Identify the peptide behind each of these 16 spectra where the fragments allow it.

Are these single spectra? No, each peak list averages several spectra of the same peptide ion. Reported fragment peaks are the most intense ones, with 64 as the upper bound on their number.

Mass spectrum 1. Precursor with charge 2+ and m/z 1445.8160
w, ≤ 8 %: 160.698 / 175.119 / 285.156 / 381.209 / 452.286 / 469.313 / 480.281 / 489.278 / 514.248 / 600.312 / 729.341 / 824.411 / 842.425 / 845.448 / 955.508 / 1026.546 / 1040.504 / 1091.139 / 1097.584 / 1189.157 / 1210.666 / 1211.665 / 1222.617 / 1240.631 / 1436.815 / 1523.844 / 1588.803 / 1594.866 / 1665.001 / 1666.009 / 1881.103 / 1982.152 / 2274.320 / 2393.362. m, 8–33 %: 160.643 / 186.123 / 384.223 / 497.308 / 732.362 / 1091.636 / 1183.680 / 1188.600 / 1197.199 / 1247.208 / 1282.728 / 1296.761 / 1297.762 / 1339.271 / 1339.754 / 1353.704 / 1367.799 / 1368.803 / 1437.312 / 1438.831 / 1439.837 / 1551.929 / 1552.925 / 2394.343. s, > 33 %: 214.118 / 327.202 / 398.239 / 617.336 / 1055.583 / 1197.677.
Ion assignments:
* 175.12 = y1 +R
* 489.28 = y5
* 617.34 = y6 +Q
* 732.36 = y7 +D
* 845.45 = y8 +I
* 1055.58 = y10 +PL
* 1183.68 = y11 +K
* 1296.76 = y12 +L
* 1367.80 = y13 +A
* 1438.83 = y14 +A
* 1551.93 = y15 +L
* 1665.00 = y16 +L
* 1881.10 = y18 +SQ[Deamidated]
* 1982.15 = y19 +T
* 1091.64 = y21^2+ +SL
* 2394.34 = y23 +PD
* 1197.68 = y23^2+
* 1247.21 = y24^2+ +V
* 1282.73 = y25^2+ +A
* 1339.27 = y26^2+ +I
* 214.12 = b2 +NV
* 327.20 = b3 +I
* 398.24 = b4 +A
* 497.31 = b5 +V
* 1097.58 = b11
* 1523.84 = b15
* 1594.87 = b16 +A
* 2274.32 = b22
* 600.31 = y6-17
* 1189.16 = y23-17^2+
* 381.21 = b4-17
* 480.28 = b5-17
* 186.12 = a2
* 469.31 = a5
* 1436.82 = p-18^2+
* 1437.31 = p-17^2+
* 514.25 = int PDSLT
* 1297.76 = y12 isotope
* 1339.75 = y26^2+ isotope
* 1368.80 = y13 isotope
* 1439.84 = y14 isotope
* 1552.93 = y15 isotope
* 1666.01 = y16 isotope
Leading candidate: NVIAVPDSLTSQ[Deamidated]LLAALKPLIDQGGLSR (firm)
PTMs: deamidation on Q12
Protein: USG-1 protein (usg, P08390)

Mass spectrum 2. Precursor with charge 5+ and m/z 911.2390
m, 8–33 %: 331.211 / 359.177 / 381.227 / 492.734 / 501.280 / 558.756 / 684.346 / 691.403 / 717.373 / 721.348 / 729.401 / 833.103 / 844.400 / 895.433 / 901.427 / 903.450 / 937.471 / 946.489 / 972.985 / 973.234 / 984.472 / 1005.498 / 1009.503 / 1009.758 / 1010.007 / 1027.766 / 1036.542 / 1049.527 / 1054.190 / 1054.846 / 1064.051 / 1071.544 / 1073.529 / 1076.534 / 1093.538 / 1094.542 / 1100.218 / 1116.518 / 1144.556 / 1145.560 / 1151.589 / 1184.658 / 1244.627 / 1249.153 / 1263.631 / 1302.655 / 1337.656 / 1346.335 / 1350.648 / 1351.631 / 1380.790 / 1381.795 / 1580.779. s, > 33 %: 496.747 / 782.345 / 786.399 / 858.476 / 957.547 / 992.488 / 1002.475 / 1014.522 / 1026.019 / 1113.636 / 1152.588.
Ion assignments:
* 782.35 = y6
* 895.43 = y7 +L
* 992.49 = y8 +P
* 496.75 = y8^2+
* 1093.54 = y9 +T
* 1263.63 = y11 +GL
* 1014.52 = y18^2+
* 1152.59 = y20^2+ +FE
* 1244.63 = y22^2+ +AL
* 1580.78 = y28^2+
* 1054.19 = y28^3+
* 937.47 = y17-17^2+
* 844.40 = b15-18^2+
* 901.43 = b16-17^2+
* 1116.52 = b20-17^2+
* 1351.63 = b24-17^2+
Leading candidate: MNNSAFTFQTLHPDTIMDALFEHGIRVDSGLTPLNSYENR (good)
PTMs: none
Protein: Stress response kinase A (srkA, P0C0K3)

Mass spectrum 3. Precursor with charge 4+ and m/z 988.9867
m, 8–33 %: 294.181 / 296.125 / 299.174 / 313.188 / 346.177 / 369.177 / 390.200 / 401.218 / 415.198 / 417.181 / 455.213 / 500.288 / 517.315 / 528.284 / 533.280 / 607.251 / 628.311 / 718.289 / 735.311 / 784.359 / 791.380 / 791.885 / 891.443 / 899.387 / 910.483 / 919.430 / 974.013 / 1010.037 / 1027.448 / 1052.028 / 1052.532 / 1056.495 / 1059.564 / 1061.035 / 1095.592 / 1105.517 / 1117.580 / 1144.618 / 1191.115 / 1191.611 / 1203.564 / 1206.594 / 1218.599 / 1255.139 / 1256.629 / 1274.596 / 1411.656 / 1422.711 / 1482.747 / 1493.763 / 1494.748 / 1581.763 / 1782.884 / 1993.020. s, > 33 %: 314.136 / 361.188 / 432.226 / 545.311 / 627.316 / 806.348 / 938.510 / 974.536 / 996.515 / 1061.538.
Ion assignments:
* 390.20 = y3 +ENK
* 607.25 = y5 +GC[Carbamidomethyl]
* 735.31 = y6 +Q
* 806.35 = y7 +A
* 919.43 = y8 +L
* 1056.50 = y9 +H
* 1203.56 = y10 +F
* 1274.60 = y11 +A
* 1411.66 = y12 +H
* 1581.76 = y14 +GL
* 791.38 = y14^2+
* 891.44 = y16^2+ +TV
* 996.52 = y18^2+ +PI
* 1061.04 = y19^2+ +E
* 1117.58 = y20^2+ +I
* 1191.12 = y21^2+ +F
* 1255.14 = y23^2+ +GA
* 718.29 = y6-17
* 1052.03 = y19-18^2+
* 415.20 = b4-18
* 528.28 = b5-18
* 296.13 = int PTD-18
* 313.19 = int LAQ
* 314.14 = int PTD
* 455.21 = int PIED
* 791.89 = y14^2+ isotope
* 1052.53 = y19-18^2+ isotope
* 1061.54 = y19^2+ isotope
* 1191.61 = y21^2+ isotope
Leading candidate: N[Deamidated]VFALPTDMPIEDGAFIEPITVGLHAFHLAQGC[Carbamidomethyl]ENK (good)
PTMs: deamidation on N1 and carbamidomethylation on C33
Protein: Galactitol 1-phosphate 5-dehydrogenase (gatD, P0A9S3)

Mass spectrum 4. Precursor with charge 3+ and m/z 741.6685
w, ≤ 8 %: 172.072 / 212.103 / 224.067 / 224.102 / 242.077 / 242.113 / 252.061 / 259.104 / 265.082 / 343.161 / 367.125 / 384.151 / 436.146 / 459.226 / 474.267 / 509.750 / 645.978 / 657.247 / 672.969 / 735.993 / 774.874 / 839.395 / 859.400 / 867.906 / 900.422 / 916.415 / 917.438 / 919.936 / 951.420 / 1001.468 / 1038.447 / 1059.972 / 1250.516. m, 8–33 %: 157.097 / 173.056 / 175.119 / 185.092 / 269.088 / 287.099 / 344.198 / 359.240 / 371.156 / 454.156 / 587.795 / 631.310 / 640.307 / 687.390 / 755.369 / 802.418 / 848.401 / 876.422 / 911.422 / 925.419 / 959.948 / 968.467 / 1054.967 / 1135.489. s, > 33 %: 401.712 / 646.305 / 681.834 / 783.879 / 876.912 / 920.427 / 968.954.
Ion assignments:
* 175.12 = y1 +R
* 359.24 = y3 +AL
* 474.27 = y4 +D
* 687.39 = y6 +GR
* 344.20 = y6^2+
* 802.42 = y7 +N[Deamidated]
* 401.71 = y7^2+
* 917.44 = y8 +N[Deamidated]
* 459.23 = y8^2+
* 509.75 = y9^2+ +T
* 587.80 = y11^2+ +GV
* 631.31 = y12^2+ +S
* 681.83 = y13^2+ +T
* 755.37 = y14^2+ +F
* 783.88 = y15^2+ +G
* 848.40 = y16^2+ +E
* 876.91 = y17^2+ +G
* 920.43 = y18^2+ +S
* 968.95 = y19^2+ +P
* 646.31 = y19^3+
* 173.06 = b2 +N[Deamidated]G
* 287.10 = b3 +N
* 384.15 = b4 +P
* 657.25 = b7 +SGE
* 900.42 = y8-17
* 1001.47 = y9-17
* 774.87 = y15-18^2+
* 839.40 = y16-18^2+
* 867.91 = y17-18^2+
* 911.42 = y18-18^2+
* 959.95 = y19-18^2+
* 269.09 = b3-18
* 367.13 = b4-17
* 454.16 = b5-17
* 259.10 = a3
* 735.99 = p-17^3+
* 157.10 = int GV
* 172.07 = int GN
* 185.09 = int PS
* 212.10 = int NP
* 224.10 = int PSG-18
* 242.11 = int PSG
* 371.16 = int PSGE
Leading candidate: N[Deamidated]GNPSGEGFTSGVTN[Deamidated]N[Deamidated]GRDALR (good) or NGN[Deamidated]PSGEGFTSGVTN[Deamidated]N[Deamidated]GRDALR (speculative)
Positional isomers that this scan does not fully resolve.
PTMs: deamidation on N1, deamidation on N15 and deamidation on N16
Protein: Outer membrane porin C (ompC, P06996)

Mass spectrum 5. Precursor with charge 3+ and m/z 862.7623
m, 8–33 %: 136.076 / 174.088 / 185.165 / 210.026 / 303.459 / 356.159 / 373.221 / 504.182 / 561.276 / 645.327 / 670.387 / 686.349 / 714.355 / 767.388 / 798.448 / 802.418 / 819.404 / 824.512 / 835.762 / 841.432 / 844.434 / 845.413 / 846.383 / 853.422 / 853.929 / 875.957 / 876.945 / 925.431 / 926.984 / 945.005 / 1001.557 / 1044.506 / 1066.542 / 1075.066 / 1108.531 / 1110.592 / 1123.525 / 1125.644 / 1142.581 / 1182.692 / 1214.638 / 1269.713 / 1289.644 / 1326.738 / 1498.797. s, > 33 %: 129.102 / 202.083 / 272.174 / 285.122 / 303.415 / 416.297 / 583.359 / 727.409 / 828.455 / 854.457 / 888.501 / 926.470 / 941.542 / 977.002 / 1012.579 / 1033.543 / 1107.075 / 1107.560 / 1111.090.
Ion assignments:
* 416.30 = y3 +LRK
* 888.50 = y7
* 802.42 = y13^2+
* 875.96 = y14^2+ +F
* 926.47 = y15^2+ +T
* 977.00 = y16^2+ +T
* 1033.54 = y17^2+ +L
* 1107.08 = y18^2+ +M[Oxidation]
* 202.08 = b2 +NS
* 129.10 = y1-18
* 824.51 = y7-64
* 945.01 = y16-64^2+
* 1001.56 = y17-64^2+
* 1075.07 = y18-64^2+
* 285.12 = b3-18
* 356.16 = b4-18
* 504.18 = b5-17
* 174.09 = a2
* 841.43 = p-64^3+
* 926.98 = y15^2+ isotope
* 1107.56 = y18^2+ isotope
Leading candidate: NSTAM[Oxidation]LTTFNEVNMKPIM[Oxidation]DLRK (good)
PTMs: oxidation on M5 and oxidation on M18
Protein: Dihydrolipoyllysine-residue succinyltransferase component of 2-oxoglutarate dehydrogenase complex (sucB, P0AFG6)

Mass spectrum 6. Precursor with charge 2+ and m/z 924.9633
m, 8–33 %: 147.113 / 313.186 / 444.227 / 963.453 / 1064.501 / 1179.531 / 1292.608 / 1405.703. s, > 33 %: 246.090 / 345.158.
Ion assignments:
* 147.11 = y1 +K
* 963.45 = y9
* 1064.50 = y10 +T
* 1179.53 = y11 +D
* 1292.61 = y12 +L
* 1405.70 = y13 +I
* 246.09 = b2 +MN
* 345.16 = b3 +V
* 444.23 = b4 +V
* 313.19 = int NVV
Leading candidate: MNVVILDTGC[Carbamidomethyl]AN[Deamidated]LNSVK (tentative) or MNVVILDTGC[Carbamidomethyl]ANLN[Deamidated]SVK (tentative)
Positional isomers that this scan does not fully resolve.
Protein: Imidazole glycerol phosphate synthase subunit HisH (hisH, P60595)

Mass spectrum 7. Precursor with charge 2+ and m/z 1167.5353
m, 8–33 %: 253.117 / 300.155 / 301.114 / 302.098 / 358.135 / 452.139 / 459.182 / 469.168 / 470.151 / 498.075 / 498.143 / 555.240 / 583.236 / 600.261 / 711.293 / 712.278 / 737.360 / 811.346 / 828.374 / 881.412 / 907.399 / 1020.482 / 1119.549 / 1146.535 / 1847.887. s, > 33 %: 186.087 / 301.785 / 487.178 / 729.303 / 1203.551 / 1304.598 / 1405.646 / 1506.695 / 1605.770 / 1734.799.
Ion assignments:
* 253.12 = y2 +SF
* 737.36 = y6
* 881.41 = y8 +GS
* 1146.54 = y10 +HQ
* 1203.55 = y11 +G
* 1304.60 = y12 +T
* 1405.65 = y13 +T
* 1506.70 = y14 +T
* 1605.77 = y15 +V
* 186.09 = b2 +NA
* 301.11 = b3 +D
* 358.14 = b4 +G
* 487.18 = b5 +E
* 600.26 = b6 +L
* 729.30 = b7 +E
* 828.37 = b8 +V
* 469.17 = b5-18
* 470.15 = b5-17
* 583.24 = b6-17
* 711.29 = b7-18
* 712.28 = b7-17
* 811.35 = b8-17
* 459.18 = a5
* 300.16 = int GEL
* 302.10 = int DGE
Leading candidate: NADGELEVTTTGHQGSHIFSSF (firm)
PTMs: none
Protein: Molybdopterin molybdenumtransferase (moeA, P12281)

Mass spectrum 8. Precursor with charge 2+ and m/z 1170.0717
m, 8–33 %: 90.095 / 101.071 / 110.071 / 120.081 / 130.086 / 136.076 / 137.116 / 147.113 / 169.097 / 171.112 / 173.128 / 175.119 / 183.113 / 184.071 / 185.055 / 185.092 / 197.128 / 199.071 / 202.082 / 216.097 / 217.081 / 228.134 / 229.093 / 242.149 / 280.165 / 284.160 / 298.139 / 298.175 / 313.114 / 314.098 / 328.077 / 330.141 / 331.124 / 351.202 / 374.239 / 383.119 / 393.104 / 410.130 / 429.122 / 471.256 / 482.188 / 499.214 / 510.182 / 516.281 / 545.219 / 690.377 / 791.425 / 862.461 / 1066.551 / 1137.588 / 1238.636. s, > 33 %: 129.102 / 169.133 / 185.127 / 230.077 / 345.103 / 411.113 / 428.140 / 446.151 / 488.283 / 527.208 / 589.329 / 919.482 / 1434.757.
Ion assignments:
* 147.11 = y1 +K
* 374.24 = y3 +NI
* 488.28 = y4 +N
* 589.33 = y5 +T
* 690.38 = y6 +T
* 791.43 = y7 +T
* 862.46 = y8 +A
* 919.48 = y9 +G
* 1066.55 = y10 +F
* 1137.59 = y11 +A
* 1238.64 = y12 +T
* 1434.76 = y14 +PV
* 230.08 = b2 +N[Deamidated]N
* 345.10 = b3 +D
* 446.15 = b4 +T
* 545.22 = b5 +V
* 129.10 = y1-18
* 130.09 = y1-17
* 471.26 = y4-17
* 328.08 = b3-17
* 428.14 = b4-18
* 429.12 = b4-17
* 527.21 = b5-18
* 202.08 = a2
* 169.10 = int AP
* 169.13 = int PV-28
* 197.13 = int PV
* 199.07 = int DT-18
* 216.10 = int TN
* 217.08 = int DT
* 228.13 = int NI
* 229.09 = int NN
* 280.17 = int PVT-18
* 298.18 = int PVT
* 313.11 = int NDT-18
* 330.14 = int TNN
* 331.12 = int NDT
* 516.28 = int PVTAF
* 120.08 = imm(F)
Leading candidate: N[Deamidated]NDTVTTSAPVTAFGATTTNNIK (tentative) or NN[Deamidated]DTVTTSAPVTAFGATTTNNIK (tentative)
Positional isomers that this scan does not fully resolve.
Protein: Flagellin (fliC, P04949)

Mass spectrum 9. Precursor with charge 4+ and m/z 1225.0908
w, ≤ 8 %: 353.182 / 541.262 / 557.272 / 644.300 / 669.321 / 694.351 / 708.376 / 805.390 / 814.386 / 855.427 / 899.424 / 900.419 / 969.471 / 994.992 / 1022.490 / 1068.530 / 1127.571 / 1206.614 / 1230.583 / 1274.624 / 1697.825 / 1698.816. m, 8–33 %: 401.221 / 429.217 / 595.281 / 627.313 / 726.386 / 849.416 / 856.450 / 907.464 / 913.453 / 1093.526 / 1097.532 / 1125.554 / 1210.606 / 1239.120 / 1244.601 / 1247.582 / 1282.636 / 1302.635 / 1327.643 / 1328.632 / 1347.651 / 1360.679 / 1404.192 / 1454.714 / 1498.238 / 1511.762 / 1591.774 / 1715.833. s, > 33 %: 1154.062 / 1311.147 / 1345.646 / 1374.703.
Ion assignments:
* 595.28 = y5
* 694.35 = y6 +V
* 907.46 = y8 +NV
* 1022.49 = y9 +D
* 1093.53 = y10 +A
* 1206.61 = y11 +L
* 1374.70 = y13 +PA
* 1511.76 = y14 +H
* 913.45 = y17^2+ +SNL
* 994.99 = y18^2+ +Y
* 1068.53 = y19^2+ +F
* 1125.55 = y20^2+ +N
* 1154.06 = y21^2+ +G
* 1210.61 = y22^2+ +I
* 1239.12 = y23^2+ +G
* 1282.64 = y24^2+ +S
* 1311.15 = y25^2+ +G
* 1360.68 = y26^2+ +V
* 1404.19 = y27^2+ +S
* 1454.71 = y28^2+ +T
* 1498.24 = y29^2+ +S
* 429.22 = b4
* 627.31 = b6 +PT
* 726.39 = b7 +V
* 855.43 = b8 +E
* 1302.64 = y25-17^2+
* 708.38 = b7-18
* 1328.63 = b12-18
* 1698.82 = b16-18
* 401.22 = a4
* 557.27 = int PTTAW
* 644.30 = int PTTAWS
Leading candidate: MSPLPTVEN[Deamidated]QFTPTTAWSTSVGSGIGNFYSNLHPALADNVVYAADR (good) or MSPLPTVENQFTPTTAWSTSVGSGIGN[Deamidated]FYSNLHPALADNVVYAADR (speculative)
Positional isomers that this scan does not fully resolve.
PTMs: deamidation on N9
Protein: Outer membrane protein assembly factor BamB (bamB, P77774)

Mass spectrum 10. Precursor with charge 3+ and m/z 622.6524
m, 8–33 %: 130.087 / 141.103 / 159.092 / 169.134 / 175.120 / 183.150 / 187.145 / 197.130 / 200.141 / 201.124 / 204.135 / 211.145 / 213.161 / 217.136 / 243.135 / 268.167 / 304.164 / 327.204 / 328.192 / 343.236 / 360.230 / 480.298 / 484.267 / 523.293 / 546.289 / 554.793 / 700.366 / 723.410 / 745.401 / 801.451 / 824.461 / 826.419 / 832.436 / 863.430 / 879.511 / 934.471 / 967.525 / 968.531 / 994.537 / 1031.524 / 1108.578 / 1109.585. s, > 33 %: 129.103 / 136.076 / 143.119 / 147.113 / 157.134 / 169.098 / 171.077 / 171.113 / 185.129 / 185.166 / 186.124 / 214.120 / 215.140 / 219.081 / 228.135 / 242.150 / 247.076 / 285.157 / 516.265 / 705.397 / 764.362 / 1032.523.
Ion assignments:
* 147.11 = y1 +K
* 343.24 = y3 +PV
* 480.30 = y4 +H
* 879.51 = y8
* 994.54 = y9 +N[Deamidated]
* 1108.58 = y10 +N
* 554.79 = y10^2+
* 247.08 = b2 +N[Deamidated]M
* 129.10 = y1-18
* 130.09 = y1-17
* 219.08 = a2
* 1109.59 = y10 isotope
Leading candidate: N[Deamidated]MIN[Deamidated]VALNN[Deamidated]GTLQHPVK (good)
PTMs: deamidation on N1, deamidation on N4 and deamidation on N9
Protein: Small ribosomal subunit protein uS5 (rpsE, P0A7W1)

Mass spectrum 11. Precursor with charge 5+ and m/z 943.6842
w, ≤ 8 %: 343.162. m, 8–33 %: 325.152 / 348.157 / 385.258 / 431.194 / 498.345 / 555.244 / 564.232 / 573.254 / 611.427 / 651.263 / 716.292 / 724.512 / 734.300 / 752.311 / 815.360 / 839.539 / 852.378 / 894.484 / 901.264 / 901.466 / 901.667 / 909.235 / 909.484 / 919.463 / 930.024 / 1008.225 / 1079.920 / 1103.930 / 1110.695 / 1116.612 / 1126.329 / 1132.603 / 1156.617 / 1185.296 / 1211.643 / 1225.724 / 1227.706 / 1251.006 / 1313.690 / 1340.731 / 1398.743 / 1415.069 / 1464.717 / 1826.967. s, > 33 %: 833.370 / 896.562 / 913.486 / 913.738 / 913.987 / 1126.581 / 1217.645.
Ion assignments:
* 385.26 = y3 +LPR
* 498.35 = y4 +I
* 611.43 = y5 +I
* 724.51 = y6 +I
* 839.54 = y7 +D
* 896.56 = y8 +G
* 1110.70 = y10 +TI
* 1225.72 = y11 +D
* 1340.73 = y23^2+
* 1079.92 = y28^3+
* 1132.60 = y30^3+ +SA
* 1185.30 = y32^3+ +SA
* 1217.65 = y33^3+ +P
* 343.16 = int PSAS
* 348.16 = int PYS
* 564.23 = int PYSTD
* 651.26 = int PYSTDS
Leading candidate: NVPYSTDSTVPSASASELIDHALQMNKFEVEKDTIGDIIILPR (good)
PTMs: none
Protein: Glycerol-3-phosphate acyltransferase (plsB, P0A7A7)

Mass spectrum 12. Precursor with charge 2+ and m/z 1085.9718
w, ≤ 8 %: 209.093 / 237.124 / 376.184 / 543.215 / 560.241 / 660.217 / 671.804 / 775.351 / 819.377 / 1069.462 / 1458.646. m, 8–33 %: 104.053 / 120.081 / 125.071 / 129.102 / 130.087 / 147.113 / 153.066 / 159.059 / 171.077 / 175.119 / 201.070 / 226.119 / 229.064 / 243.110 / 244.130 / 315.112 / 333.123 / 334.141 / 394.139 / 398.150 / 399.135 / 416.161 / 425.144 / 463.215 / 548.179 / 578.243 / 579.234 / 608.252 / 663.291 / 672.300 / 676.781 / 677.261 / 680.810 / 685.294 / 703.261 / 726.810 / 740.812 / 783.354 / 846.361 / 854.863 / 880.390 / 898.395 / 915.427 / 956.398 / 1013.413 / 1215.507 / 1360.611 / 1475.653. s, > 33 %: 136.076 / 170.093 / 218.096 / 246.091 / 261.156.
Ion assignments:
* 147.11 = y1 +K
* 261.16 = y2 +N
* 376.18 = y3 +D
* 463.22 = y4 +S
* 1360.61 = y11
* 680.81 = y11^2+
* 1475.65 = y12 +D
* 246.09 = b2 +NM
* 333.12 = b3 +S
* 129.10 = y1-18
* 130.09 = y1-17
* 244.13 = y2-17
* 671.80 = y11-18^2+
* 672.30 = y11-17^2+
* 229.06 = b2-17
* 315.11 = b3-18
* 416.16 = b4-18
* 1069.46 = b9-18
* 218.10 = a2
* 243.11 = int NQ
* 104.05 = imm(M)
* 136.08 = imm(Y)
Leading candidate: NMSTYVDYIINQIDSDNK and a potassium ion in place of a proton (+37.956 Da), position not fixed by the fragments (good)
Protein: Outer membrane porin F (ompF, P02931)

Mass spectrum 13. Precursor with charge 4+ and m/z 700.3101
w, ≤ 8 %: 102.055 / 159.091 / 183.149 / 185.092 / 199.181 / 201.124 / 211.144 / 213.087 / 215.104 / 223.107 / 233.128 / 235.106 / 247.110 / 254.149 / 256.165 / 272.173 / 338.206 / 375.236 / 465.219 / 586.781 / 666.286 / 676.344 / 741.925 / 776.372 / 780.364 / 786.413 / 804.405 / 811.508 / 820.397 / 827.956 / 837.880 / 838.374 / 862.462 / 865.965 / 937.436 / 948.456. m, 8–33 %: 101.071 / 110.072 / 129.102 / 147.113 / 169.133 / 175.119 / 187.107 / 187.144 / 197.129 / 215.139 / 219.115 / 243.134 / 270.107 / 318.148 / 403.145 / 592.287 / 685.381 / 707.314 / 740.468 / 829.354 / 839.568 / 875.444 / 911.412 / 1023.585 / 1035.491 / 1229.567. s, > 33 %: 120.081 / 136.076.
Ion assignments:
* 175.12 = y1 +R
* 375.24 = y3 +TV
* 592.29 = y5 +GC[Carbamidomethyl]
* 707.31 = y6 +N[Deamidated]
* 820.40 = y7 +I
* 948.46 = y8 +Q
* 1035.49 = y9 +S
* 586.78 = y10^2+ +H
* 1229.57 = y11 +G
* 780.36 = y14^2+ +TTQ
* 837.88 = y15^2+ +D
* 911.41 = y16^2+ +F
* 247.11 = b2 +M[Oxidation]V
* 318.15 = b3 +A
* 465.22 = b4 +F
* 254.15 = b3-64
* 219.12 = a2
* 201.12 = int TV
* 235.11 = int FS
* 101.07 = imm(Q)
* 110.07 = imm(H)
* 120.08 = imm(F)
* 136.08 = imm(Y)
* 838.37 = y15^2+ isotope
Leading candidate: M[Oxidation]VAFSN[Deamidated]YFFDTTQGHSQIN[Deamidated]GC[Carbamidomethyl]TVR (firm)
PTMs: oxidation on M1, deamidation on N6, deamidation on N19 and carbamidomethylation on C21
Protein: Tryptophanase (tnaA, P0A853)

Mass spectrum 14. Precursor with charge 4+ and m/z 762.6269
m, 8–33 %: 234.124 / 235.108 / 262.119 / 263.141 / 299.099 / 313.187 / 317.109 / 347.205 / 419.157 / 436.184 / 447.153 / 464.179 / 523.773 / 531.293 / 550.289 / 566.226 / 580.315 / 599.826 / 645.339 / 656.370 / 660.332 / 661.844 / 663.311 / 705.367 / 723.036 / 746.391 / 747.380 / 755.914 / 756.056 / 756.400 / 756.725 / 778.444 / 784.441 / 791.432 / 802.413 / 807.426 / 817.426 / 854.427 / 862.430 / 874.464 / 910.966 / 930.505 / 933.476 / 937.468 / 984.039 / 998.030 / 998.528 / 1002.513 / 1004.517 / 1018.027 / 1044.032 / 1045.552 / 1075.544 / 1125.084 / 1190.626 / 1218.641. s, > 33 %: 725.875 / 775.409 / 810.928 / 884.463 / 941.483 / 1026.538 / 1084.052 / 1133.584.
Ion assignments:
* 347.21 = y3 +TAR
* 747.38 = y6 +ERD
* 523.77 = y9^2+ +GKN
* 580.32 = y10^2+ +L
* 661.84 = y11^2+ +Y
* 725.88 = y12^2+ +Q
* 775.41 = y13^2+ +V
* 810.93 = y14^2+ +A
* 884.46 = y15^2+ +F
* 941.48 = y16^2+ +N
* 998.03 = y17^2+ +L
* 1026.54 = y18^2+ +G
* 1084.05 = y19^2+ +D
* 723.04 = y19^3+
* 1133.58 = y20^2+ +V
* 756.06 = y20^3+
* 1218.64 = y22^2+ +GL
* 802.41 = y14-17^2+
* 1018.03 = y18-17^2+
* 1075.54 = y19-17^2+
* 447.15 = b4-18
* 234.12 = int NF-28
* 262.12 = int NF
* 756.40 = y20^3+ isotope
* 756.73 = y20^3+ 2nd isotope
* 998.53 = y17^2+ isotope
Leading candidate: N[Deamidated]SN[Deamidated]FFGLVDGLNFAVQYLGKNERDTAR (firm)
PTMs: deamidation on N1 and deamidation on N3
Protein: Outer membrane porin F (ompF, P02931)

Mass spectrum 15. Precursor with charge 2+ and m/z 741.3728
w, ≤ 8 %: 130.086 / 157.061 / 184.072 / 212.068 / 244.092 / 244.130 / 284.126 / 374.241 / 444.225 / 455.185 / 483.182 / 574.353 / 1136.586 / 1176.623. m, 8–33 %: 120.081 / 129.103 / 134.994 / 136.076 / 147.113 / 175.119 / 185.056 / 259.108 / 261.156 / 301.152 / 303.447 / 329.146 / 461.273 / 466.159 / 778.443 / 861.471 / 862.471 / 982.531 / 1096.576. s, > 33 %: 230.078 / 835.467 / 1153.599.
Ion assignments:
* 147.11 = y1 +K
* 261.16 = y2 +N
* 374.24 = y3 +I
* 461.27 = y4 +S
* 574.35 = y5 +L
* 778.44 = y7 +GF
* 835.47 = y8 +G
* 982.53 = y9 +F
* 1096.58 = y10 +N
* 1153.60 = y11 +G
* 230.08 = b2 +N[Deamidated]N
* 329.15 = b3 +V
* 129.10 = y1-18
* 130.09 = y1-17
* 244.13 = y2-17
* 1136.59 = y11-17
* 212.07 = b2-18
* 483.18 = b5-17
* 301.15 = a3
* 120.08 = imm(F)
Leading candidate: N[Deamidated]NVGNFGGFLSINK (tentative) or NN[Deamidated]VGNFGGFLSINK (tentative)
Positional isomers that this scan does not fully resolve.

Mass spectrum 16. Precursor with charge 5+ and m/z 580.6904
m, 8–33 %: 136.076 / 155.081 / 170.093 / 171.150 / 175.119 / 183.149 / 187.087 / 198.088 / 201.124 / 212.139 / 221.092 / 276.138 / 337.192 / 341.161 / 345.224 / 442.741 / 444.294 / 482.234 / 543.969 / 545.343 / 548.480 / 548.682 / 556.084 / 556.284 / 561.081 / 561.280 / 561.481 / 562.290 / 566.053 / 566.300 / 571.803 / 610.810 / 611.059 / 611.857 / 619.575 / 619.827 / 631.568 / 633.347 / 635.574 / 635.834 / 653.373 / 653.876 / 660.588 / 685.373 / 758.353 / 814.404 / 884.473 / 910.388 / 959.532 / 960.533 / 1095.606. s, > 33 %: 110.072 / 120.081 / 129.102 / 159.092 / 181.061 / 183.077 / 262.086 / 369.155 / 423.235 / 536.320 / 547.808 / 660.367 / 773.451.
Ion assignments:
* 175.12 = y1 +R
* 423.24 = y3 +FT
* 536.32 = y4 +L
* 337.19 = y5^2+ +H
* 884.47 = y7 +PN
* 442.74 = y7^2+
* 547.81 = y9^2+ +PL
* 611.86 = y10^2+ +K
* 685.37 = y11^2+ +M[Oxidation]
* 543.97 = y13^3+ +FI
* 262.09 = b2 +NM[Oxidation]
* 653.37 = y11-64^2+
* 198.09 = b2-64
* 110.07 = imm(H)
* 120.08 = imm(F)
* 653.88 = y11-64^2+ isotope
Leading candidate: NM[Oxidation]VVDTHDINDFIM[Oxidation]KPLPNHLFTR (good)
PTMs: oxidation on M2 and oxidation on M14

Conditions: The sample was taken from Escherichia coli. Fragmentation technique: HCD.